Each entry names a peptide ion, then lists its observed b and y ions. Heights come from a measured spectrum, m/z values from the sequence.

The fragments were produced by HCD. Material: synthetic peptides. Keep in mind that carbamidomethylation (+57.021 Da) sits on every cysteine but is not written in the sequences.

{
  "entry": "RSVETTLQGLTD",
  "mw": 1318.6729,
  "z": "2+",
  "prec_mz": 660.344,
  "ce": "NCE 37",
  "ions": [[1085.595,190,"b10"],[972.511,999,"b9"],[915.489,375,"b8"],[787.431,415,"b7"],[674.347,480,"b6"],[646.341,89,"y6"],[593.825,30,"b11++"],[573.299,103,"b5"],[533.257,12,"y5"],[486.759,212,"b9++"],[472.251,167,"b4"],[458.248,16,"b8++"],[394.219,49,"b7++"],[348.177,23,"y3"],[343.209,44,"b3"],[337.677,12,"b6++"],[244.140,19,"b2"],[235.092,787,"y2"],[134.045,104,"y1"]]
}

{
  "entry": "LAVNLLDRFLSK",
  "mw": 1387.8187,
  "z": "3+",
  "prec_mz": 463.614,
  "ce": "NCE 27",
  "ions": [[1105.636,10,"y9"],[1042.604,14,"b9"],[991.594,14,"y8"],[878.509,34,"y7"],[765.425,23,"y6"],[650.398,20,"y5"],[638.375,779,"y11++"],[602.856,999,"y10++"],[578.348,3,"b10++"],[553.322,297,"y9++"],[511.324,7,"b5"],[496.300,64,"y8++"],[494.297,7,"y4"],[439.758,36,"y7++"],[398.240,12,"b4"],[383.216,8,"y6++"],[347.229,6,"y3"],[325.703,6,"y5++"],[284.197,11,"b3"],[234.145,49,"y2"],[185.128,222,"b2"],[147.113,30,"y1"]]
}

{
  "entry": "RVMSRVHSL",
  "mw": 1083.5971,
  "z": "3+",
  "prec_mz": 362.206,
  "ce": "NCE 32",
  "ions": [[729.419,81,"b6"],[477.259,92,"b8++"],[474.249,94,"b4"],[455.261,73,"y4"],[433.743,457,"b7++"],[387.217,75,"b3"],[365.213,177,"b6++"],[315.679,999,"b5++"],[256.177,117,"b2"],[219.134,150,"y2"],[132.102,313,"y1"],[110.071,739,"immonium H"]]
}

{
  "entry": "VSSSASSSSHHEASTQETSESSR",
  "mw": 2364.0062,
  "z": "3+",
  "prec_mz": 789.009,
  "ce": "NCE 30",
  "ions": [[1182.523,148,"y11"],[1133.476,671,"y22++"],[1111.486,117,"y10"],[1089.960,999,"y21++"],[1046.444,566,"y20++"],[1002.928,521,"y19++"],[967.410,807,"y18++"],[923.894,302,"y17++"],[923.406,257,"y8"],[880.378,161,"y16++"],[850.361,148,"b17++"],[795.348,228,"y7"],[724.816,94,"y13++"],[666.305,313,"y6"],[627.771,154,"b13++"],[565.258,173,"y5"],[349.183,77,"y3"],[187.108,524,"b2"]]
}

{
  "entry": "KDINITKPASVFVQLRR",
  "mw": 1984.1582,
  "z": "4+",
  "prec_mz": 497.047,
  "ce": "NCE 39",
  "ions": [[1172.690,15,"y10"],[1075.637,11,"y9"],[1004.600,12,"y8"],[917.568,7,"y7"],[818.500,31,"y6"],[814.983,26,"y14++"],[813.483,6,"b7"],[757.962,29,"y13++"],[707.409,4,"b13++"],[701.420,128,"y12++"],[685.388,24,"b6"],[671.431,20,"y5"],[650.896,91,"y11++"],[619.695,8,"y16+++"],[586.849,999,"y10++"],[584.340,55,"b5"],[543.658,10,"y14+++"],[538.322,357,"y9++"],[502.804,245,"y8++"],[491.290,4,"b9++"],[471.256,41,"b4"],[459.288,51,"y7++"],[444.304,15,"y3"],[434.266,8,"y11+++"],[409.753,51,"y6++"],[391.568,69,"y10+++"],[359.217,3,"y9+++"],[357.213,50,"b3"],[336.219,12,"y5++"],[331.220,13,"y2"],[286.685,6,"y4++"],[244.129,50,"b2"],[222.656,2,"y3++"],[175.119,227,"y1"]]
}

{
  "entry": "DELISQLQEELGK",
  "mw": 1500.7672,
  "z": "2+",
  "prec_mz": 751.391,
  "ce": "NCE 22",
  "ions": [[1355.669,9,"b12"],[1298.647,56,"b11"],[1257.705,36,"y11"],[1185.563,44,"b10"],[1144.621,244,"y10"],[1056.521,29,"b9"],[1031.537,999,"y9"],[944.505,128,"y8"],[927.478,47,"b8"],[816.446,177,"y7"],[799.420,98,"b7"],[703.362,167,"y6"],[693.877,5,"y12++"],[686.336,65,"b6"],[629.356,187,"y11++"],[575.304,100,"y5"],[572.814,77,"y10++"],[558.277,71,"b5"],[516.272,14,"y9++"],[472.756,4,"y8++"],[471.245,381,"b4"],[446.261,65,"y4"],[358.161,891,"b3"],[317.218,81,"y3"],[245.077,329,"b2"],[204.134,189,"y2"],[147.113,19,"y1"]]
}

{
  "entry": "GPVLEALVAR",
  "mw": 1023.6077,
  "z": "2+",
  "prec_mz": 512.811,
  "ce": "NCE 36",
  "ions": [[870.541,344,"y8"],[771.472,999,"y7"],[658.388,889,"y6"],[567.314,14,"b6"],[529.346,571,"y5"],[496.277,6,"b5"],[458.309,148,"y4"],[367.234,51,"b4"],[345.224,80,"y3"],[254.150,385,"b3"],[246.156,68,"y2"],[175.119,159,"y1"],[155.081,795,"b2"]]
}

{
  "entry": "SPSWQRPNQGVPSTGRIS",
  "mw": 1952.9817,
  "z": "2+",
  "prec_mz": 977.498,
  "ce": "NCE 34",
  "ions": [[1237.607,640,"b11"],[1212.633,805,"y12"],[1138.539,95,"b10"],[1115.580,37,"y11"],[1081.517,72,"b9"],[1001.537,87,"y10"],[933.982,515,"y17++"],[924.977,247,"b17++"],[885.456,88,"y16++"],[873.479,149,"y9"],[868.435,999,"b16++"],[841.940,97,"y15++"],[816.457,47,"y8"],[748.900,64,"y14++"],[742.363,318,"b6"],[717.389,692,"y7"],[619.307,47,"b11++"],[586.262,104,"b5"],[569.773,55,"b10++"],[533.304,58,"y5"],[458.203,46,"b4"],[432.257,89,"y4"],[272.124,105,"b3"],[185.092,181,"b2"]]
}

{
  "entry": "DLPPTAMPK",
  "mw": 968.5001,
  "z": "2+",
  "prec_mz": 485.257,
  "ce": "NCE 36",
  "ions": [[741.396,607,"y7"],[644.344,999,"y6"],[547.291,221,"y5"],[446.243,66,"y4"],[375.206,138,"y3"],[371.202,850,"y7++"],[322.675,465,"y6++"],[244.166,689,"y2"],[229.118,127,"b2"],[147.113,237,"y1"]]
}

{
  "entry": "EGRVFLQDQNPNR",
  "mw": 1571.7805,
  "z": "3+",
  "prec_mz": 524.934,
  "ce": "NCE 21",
  "ions": [[1187.580,19,"b10"],[1073.537,42,"b9"],[945.479,104,"b8"],[871.402,120,"y7"],[830.452,163,"b7"],[743.343,597,"y6"],[722.376,12,"y12++"],[702.393,326,"b6"],[699.842,14,"b12++"],[642.820,10,"b11++"],[628.316,290,"y5"],[594.294,282,"b10++"],[589.309,173,"b5"],[566.281,11,"y9++"],[537.272,238,"b9++"],[500.258,676,"y4"],[492.746,75,"y8++"],[473.243,263,"b8++"],[442.241,38,"b4"],[436.204,151,"y7++"],[415.730,283,"b7++"],[386.215,999,"y3"],[372.175,113,"y6++"],[351.700,108,"b6++"],[314.662,82,"y5++"],[295.158,36,"b5++"],[289.162,24,"y2"],[250.632,58,"y4++"],[193.611,153,"y3++"],[175.119,42,"y1"]]
}

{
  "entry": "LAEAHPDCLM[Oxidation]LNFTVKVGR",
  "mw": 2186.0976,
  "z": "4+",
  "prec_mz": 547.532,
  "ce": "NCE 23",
  "ions": [[1007.461,6,"b9"],[894.377,21,"b8"],[833.426,124,"y14++"],[806.488,19,"y7"],[727.386,20,"y12++"],[692.012,935,"y18+++"],[668.333,999,"y17+++"],[659.420,24,"y6"],[625.319,105,"y16+++"],[601.640,52,"y15+++"],[590.829,77,"y10++"],[577.752,21,"b10++"],[558.372,20,"y5"],[555.953,120,"y14+++"],[522.267,36,"b5"],[517.311,60,"y9++"],[504.234,11,"b9++"],[460.769,31,"y8++"],[459.304,24,"y4"],[447.692,19,"b8++"],[431.916,6,"y11+++"],[367.677,8,"b7++"],[331.209,7,"y3"],[330.214,7,"y6++"],[314.171,8,"b3"],[185.128,250,"b2"]]
}

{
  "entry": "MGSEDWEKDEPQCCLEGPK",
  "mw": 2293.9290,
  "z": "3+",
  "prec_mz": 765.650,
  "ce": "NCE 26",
  "ions": [[1460.651,14,"y12"],[1332.556,51,"y11"],[1217.529,51,"y10"],[1207.457,277,"b10"],[1088.486,371,"y9"],[1082.452,866,"y18++"],[1078.415,46,"b9"],[1074.919,16,"b18++"],[1053.941,380,"y17++"],[1010.425,269,"y16++"],[997.882,18,"b16++"],[991.434,109,"y8"],[963.388,27,"b8"],[945.904,633,"y15++"],[888.390,498,"y14++"],[863.375,429,"y7"],[835.293,51,"b7"],[796.803,13,"b13++"],[795.350,340,"y13++"],[730.829,241,"y12++"],[716.788,85,"b12++"],[706.250,36,"b6"],[703.344,160,"y6"],[652.759,72,"b11++"],[609.268,18,"y10++"],[604.232,107,"b10++"],[544.747,999,"y9++"],[543.314,51,"y5"],[539.711,65,"b9++"],[520.171,142,"b5"],[496.220,10,"y8++"],[432.191,61,"y7++"],[430.230,55,"y4"],[405.144,99,"b4"],[301.187,234,"y3"],[276.101,155,"b3"],[244.166,51,"y2"],[189.069,245,"b2"],[147.113,31,"y1"]]
}

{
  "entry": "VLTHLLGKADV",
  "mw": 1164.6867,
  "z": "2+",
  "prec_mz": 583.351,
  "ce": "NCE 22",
  "ions": [[1066.625,13,"y10"],[1048.615,23,"b10"],[953.541,136,"y9"],[933.588,75,"b9"],[862.551,102,"b8"],[852.494,106,"y8"],[734.456,49,"b7"],[715.435,173,"y7"],[677.434,222,"b6"],[602.351,354,"y6"],[564.350,271,"b5"],[533.816,469,"y10++"],[524.811,999,"b10++"],[489.267,285,"y5"],[477.274,674,"y9++"],[467.298,247,"b9++"],[451.266,128,"b4"],[432.245,34,"y4"],[431.779,67,"b8++"],[426.751,253,"y8++"],[314.207,67,"b3"],[304.150,86,"y3"],[233.113,135,"y2"],[213.160,131,"b2"],[118.086,42,"y1"]]
}